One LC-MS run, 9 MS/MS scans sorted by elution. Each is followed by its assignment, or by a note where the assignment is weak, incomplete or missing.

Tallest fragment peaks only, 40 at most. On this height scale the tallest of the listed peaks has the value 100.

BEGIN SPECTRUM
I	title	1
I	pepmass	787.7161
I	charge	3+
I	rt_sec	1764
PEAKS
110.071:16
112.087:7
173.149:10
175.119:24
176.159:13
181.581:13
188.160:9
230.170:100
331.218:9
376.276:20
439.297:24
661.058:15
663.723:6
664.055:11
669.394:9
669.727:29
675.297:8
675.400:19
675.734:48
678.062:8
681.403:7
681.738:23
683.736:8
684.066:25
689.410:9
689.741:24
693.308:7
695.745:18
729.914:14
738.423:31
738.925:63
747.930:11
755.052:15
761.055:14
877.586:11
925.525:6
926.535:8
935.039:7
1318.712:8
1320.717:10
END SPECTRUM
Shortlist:
* [TMT6plex]-TC[Carbamidomethyl]SDNT[Phospho]HNEDGSK[TMT6plex]K[TMT6plex] isolated at M+1	tentative, 50%
Observed mass: 2360.126 Da (M+1 peak)
Fragment annotation: {"110.071": "imm(H)", "230.170": "tag ion", "331.218": "b1", "376.276": "y1", "439.297": "y4^2", "675.297": "b4-18", "693.308": "b4", "877.586": "y4"}

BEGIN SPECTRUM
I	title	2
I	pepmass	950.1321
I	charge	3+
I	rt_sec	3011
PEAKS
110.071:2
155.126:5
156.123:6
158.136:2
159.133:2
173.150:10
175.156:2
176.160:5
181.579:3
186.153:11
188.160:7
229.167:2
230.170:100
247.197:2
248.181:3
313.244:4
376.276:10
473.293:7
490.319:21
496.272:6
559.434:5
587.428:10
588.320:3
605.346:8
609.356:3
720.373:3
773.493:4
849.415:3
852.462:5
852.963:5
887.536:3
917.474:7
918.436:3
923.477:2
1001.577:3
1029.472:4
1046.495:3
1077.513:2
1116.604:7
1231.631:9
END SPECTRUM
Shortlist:
* [TMT6plex]-K[TMT6plex]GENNDDK[TMT6plex]DQS[Phospho]EDDNK[TMT6plex] isolated at M+1	confident, 99%
Elemental formula: C102[13C]16H192N27[15N]4O47P
Calculated mass: 2846.3743 Da
Observed mass: 2847.374 Da (M+1 peak)
Residues the ladder does not order: G2-E3, K8-D9, Q10-S11
Fragment annotation: {"230.170": "tag ion", "376.276": "y1", "473.293": "y2-17", "490.319": "y2", "559.434": "a1", "587.428": "b1", "588.320": "y3-17", "605.346": "y3", "720.373": "y4", "773.493": "b3", "849.415": "y5", "852.462": "b9^2", "852.963": "b9^2 isotope", "887.536": "b4", "918.436": "y6-98", "1001.577": "b5", "1046.495": "y7-98", "1116.604": "b6", "1231.631": "b7"}

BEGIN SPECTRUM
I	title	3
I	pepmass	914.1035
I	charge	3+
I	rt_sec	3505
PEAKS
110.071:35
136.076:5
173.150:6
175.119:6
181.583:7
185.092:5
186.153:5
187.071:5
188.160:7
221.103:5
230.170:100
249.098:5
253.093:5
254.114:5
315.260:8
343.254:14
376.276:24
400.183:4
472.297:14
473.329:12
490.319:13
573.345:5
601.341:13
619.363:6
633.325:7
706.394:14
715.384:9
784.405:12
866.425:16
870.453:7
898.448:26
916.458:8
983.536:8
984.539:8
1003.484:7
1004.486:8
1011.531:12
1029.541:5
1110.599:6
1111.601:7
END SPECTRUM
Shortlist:
* [TMT6plex]-LEENSNLVPS[Phospho]SQQHC[Carbamidomethyl]SENK[TMT6plex] isolated at M+2	tentative, 40%
* [TMT6plex]-LEENSNLVPSS[Phospho]QQHC[Carbamidomethyl]SENK[TMT6plex] isolated at M+2	doubtful, 35%
* [TMT6plex]-LEENS[Phospho]NLVPSSQQHC[Carbamidomethyl]SENK[TMT6plex] isolated at M+2	doubtful, 25%
These differ only in where the modification sits.
Observed mass: 2739.289 Da (M+2 peak)
Fragment annotation, assuming the first: {"110.071": "imm(H)", "230.170": "tag ion", "315.260": "a1", "343.254": "b1", "376.276": "y1", "472.297": "b2", "490.319": "y2", "573.345": "a3", "601.341": "b3", "619.363": "y3", "706.394": "y4", "715.384": "b4", "784.405": "b5-18", "866.425": "y5", "898.448": "b6-18", "916.458": "b6", "1003.484": "y6", "1004.486": "y6 isotope", "1011.531": "b7-18", "1029.541": "b7", "1110.599": "b8-18", "1111.601": "b8-18 isotope"}

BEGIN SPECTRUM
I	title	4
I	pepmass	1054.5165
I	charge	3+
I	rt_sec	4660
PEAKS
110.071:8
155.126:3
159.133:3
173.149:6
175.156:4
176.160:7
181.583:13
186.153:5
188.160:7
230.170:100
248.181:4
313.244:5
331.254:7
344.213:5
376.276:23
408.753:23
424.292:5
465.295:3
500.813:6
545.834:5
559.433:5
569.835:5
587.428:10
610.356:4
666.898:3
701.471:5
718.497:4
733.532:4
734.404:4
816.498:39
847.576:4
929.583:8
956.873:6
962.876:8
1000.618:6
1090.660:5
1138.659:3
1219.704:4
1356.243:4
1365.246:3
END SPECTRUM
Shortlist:
* [TMT6plex]-K[TMT6plex]NDLAS[Phospho]S[Phospho]VNDS[Phospho]IENENK[TMT6plex]K[TMT6plex]	fairly confident, 90%
Elemental formula: C113[13C]16H220N29[15N]4O51P3
Calculated mass: 3160.5267 Da
Error: +0.3 ppm
Observed mass: 3160.528 Da
Residues the ladder does not order: S6-S11, N14-E15
Fragment annotation: {"230.170": "tag ion", "376.276": "y1", "408.753": "b3^2", "424.292": "y3^2", "465.295": "b4^2", "500.813": "b5^2", "545.834": "y5^2", "559.433": "a1", "587.428": "b1", "610.356": "y6^2", "666.898": "y7^2", "701.471": "b2", "733.532": "y2", "816.498": "b3", "847.576": "y3", "929.583": "b4", "1000.618": "b5", "1090.660": "y5", "1219.704": "y6"}

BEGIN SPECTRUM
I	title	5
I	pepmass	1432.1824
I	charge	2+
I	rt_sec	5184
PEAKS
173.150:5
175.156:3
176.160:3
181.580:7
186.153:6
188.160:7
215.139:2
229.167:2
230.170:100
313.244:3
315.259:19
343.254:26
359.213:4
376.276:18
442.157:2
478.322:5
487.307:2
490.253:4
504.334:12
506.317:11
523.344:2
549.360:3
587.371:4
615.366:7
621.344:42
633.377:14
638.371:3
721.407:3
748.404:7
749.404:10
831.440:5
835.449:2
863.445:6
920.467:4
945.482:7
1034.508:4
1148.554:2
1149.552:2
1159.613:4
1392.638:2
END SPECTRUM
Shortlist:
* [TMT6plex]-LYDQNGNNNETITINT[Phospho]DEQK[TMT6plex] isolated at M+1	confident, 98%
Elemental formula: C111[13C]8H191N30[15N]2O47P
Calculated mass: 2861.3486 Da
Observed mass: 2862.350 Da (M+1 peak)
Residues the ladder does not order: N9-T16
Fragment annotation: {"215.139": "int(TI)", "230.170": "tag ion", "315.259": "a1", "343.254": "b1", "376.276": "y1", "478.322": "a2", "487.307": "y2-17", "504.334": "y2", "506.317": "b2", "615.366": "y3-18", "621.344": "b3", "633.377": "y3", "721.407": "a4", "748.404": "y4", "749.404": "b4", "831.440": "y5-98", "835.449": "a5", "863.445": "b5", "920.467": "b6", "945.482": "y6-98", "1034.508": "b7", "1148.554": "b8", "1149.552": "b8 isotope", "1159.613": "y8-98"}

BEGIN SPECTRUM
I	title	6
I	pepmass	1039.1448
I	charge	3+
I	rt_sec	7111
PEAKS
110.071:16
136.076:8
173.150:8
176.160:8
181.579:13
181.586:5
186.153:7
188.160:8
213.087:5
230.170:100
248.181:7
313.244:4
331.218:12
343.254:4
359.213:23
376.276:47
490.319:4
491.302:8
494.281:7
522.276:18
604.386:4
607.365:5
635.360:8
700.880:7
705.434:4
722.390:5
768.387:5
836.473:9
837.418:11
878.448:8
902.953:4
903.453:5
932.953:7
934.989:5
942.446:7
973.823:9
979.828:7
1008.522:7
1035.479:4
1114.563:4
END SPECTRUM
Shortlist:
* [TMT6plex]-EYLSDS[Phospho]ELS[Phospho]K[TMT6plex]DDYDMTIDK[TMT6plex] isolated at M+1	fairly confident, 90%
* [TMT6plex]-EYLSDS[Phospho]ELSK[TMT6plex]DDY[Phospho]DMTIDK[TMT6plex] isolated at M+1	doubtful, 5%
These differ only in where the modification sits.
Elemental formula: C120[13C]12H209N24[15N]3O52P2S
Calculated mass: 3113.4049 Da
Observed mass: 3114.413 Da (M+1 peak)
Residues the ladder does not order: S6-D12, Y13-D14
Fragment annotation, assuming the first: {"136.076": "imm(Y)", "230.170": "tag ion", "331.218": "a1", "359.213": "b1", "376.276": "y1", "491.302": "y2", "494.281": "a2", "522.276": "b2", "604.386": "y3", "607.365": "a3", "635.360": "b3", "705.434": "y4", "722.390": "b4", "836.473": "y5", "837.418": "b5", "1035.479": "b7-98", "1114.563": "y7"}

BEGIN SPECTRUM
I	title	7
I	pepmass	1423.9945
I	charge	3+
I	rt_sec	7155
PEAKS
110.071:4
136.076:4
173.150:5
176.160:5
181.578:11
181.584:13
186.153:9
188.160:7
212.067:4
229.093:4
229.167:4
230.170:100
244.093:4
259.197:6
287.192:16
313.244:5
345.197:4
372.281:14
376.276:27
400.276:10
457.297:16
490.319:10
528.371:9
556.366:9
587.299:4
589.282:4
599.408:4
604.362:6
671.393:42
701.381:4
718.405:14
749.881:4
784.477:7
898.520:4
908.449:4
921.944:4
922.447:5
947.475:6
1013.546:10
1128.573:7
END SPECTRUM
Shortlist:
* [TMT6plex]-GLGVDINDDRMT[Phospho]TNEILNEINNNNNNDNDNNNK[TMT6plex] isolated at M+1	leaning, 75%
* [TMT6plex]-GLGVDINDDRMTT[Phospho]NEILNEINNNNNNDNDNNNK[TMT6plex] isolated at M+1	doubtful, 10%
These differ only in where the modification sits.
Observed mass: 4268.962 Da (M+1 peak)
Fragment annotation, assuming the first: {"229.093": "int(NN)", "230.170": "tag ion", "244.093": "int(NE)", "259.197": "a1", "287.192": "b1", "372.281": "a2", "376.276": "y1", "400.276": "b2", "457.297": "b3", "490.319": "y2", "528.371": "a4", "556.366": "b4", "604.362": "y3", "671.393": "b5", "701.381": "y4-17", "718.405": "y4", "749.881": "b12-98^2", "784.477": "b6", "898.520": "b7", "921.944": "b15-98^2", "922.447": "b15-98^2 isotope", "947.475": "y6", "1013.546": "b8", "1128.573": "b9"}

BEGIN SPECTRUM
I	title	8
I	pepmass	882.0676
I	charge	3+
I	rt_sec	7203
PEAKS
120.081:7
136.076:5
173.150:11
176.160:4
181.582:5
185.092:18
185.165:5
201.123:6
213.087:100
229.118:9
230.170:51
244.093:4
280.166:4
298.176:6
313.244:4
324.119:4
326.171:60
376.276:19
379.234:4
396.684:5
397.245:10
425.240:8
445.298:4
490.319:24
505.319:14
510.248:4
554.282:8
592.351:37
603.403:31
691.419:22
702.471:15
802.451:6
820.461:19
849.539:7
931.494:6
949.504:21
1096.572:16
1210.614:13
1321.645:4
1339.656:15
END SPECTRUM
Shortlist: unassigned
Observed mass: 2643.181 Da

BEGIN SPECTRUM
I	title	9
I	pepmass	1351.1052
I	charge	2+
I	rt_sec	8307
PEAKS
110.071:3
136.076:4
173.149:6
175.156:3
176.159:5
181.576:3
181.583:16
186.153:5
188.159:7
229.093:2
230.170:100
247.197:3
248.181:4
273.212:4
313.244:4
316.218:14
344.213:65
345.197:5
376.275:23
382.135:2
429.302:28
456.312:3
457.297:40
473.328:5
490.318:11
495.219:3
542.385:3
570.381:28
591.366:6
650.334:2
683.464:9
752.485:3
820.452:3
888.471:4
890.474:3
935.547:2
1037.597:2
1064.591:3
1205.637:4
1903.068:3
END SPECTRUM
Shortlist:
* [TMT6plex]-NILLS[Phospho]S[Phospho]NEINNNS[Phospho]NNTNK[TMT6plex]	fairly confident, 90%
Elemental formula: C96[13C]8H178N29[15N]2O46P3
Calculated mass: 2700.1964 Da
Error: -0.2 ppm
Observed mass: 2700.196 Da
Residues the ladder does not order: S5-N15
Fragment annotation: {"229.093": "int(NN)", "230.170": "tag ion", "316.218": "a1", "344.213": "b1", "376.275": "y1", "429.302": "a2", "457.297": "b2", "490.318": "y2", "542.385": "a3", "570.381": "b3", "591.366": "y3", "683.464": "b4", "752.485": "b5-98", "888.471": "y6-98"}

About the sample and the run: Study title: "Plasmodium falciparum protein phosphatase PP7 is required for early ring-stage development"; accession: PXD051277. Sample organism: Plasmodium falciparum 3D7. The study examines the role of the calcium-dependent phosphatase PP7 in asexual blood-stage Plasmodium falciparum using a rapamycin-inducible DiCre gene disruption line. Schizonts from vehicle (DMSO) and rapamycin-treated PP7-HA:loxP parasites (five replicates each) were pooled into one TMT10plex set for phosphoproteomics, so each run mixes both conditions. The sample: strain: 3D7 DiCre PP7-HA:loxP; material: schizonts (saponin-lysed parasite pellet); medium: RPMI 1640 with Albumax II in human erythrocytes; extract: SMOAC phosphopeptide enrichment, basic reversed-phase fractionation; tmt channels: vehicle (DMSO) vs rapamycin-induced PP7 disruption, 5 each; fraction: fraction 4. Proteolysis was carried out with trypsin. Spectra from Orbitrap Eclipse, fragmentation method HCD.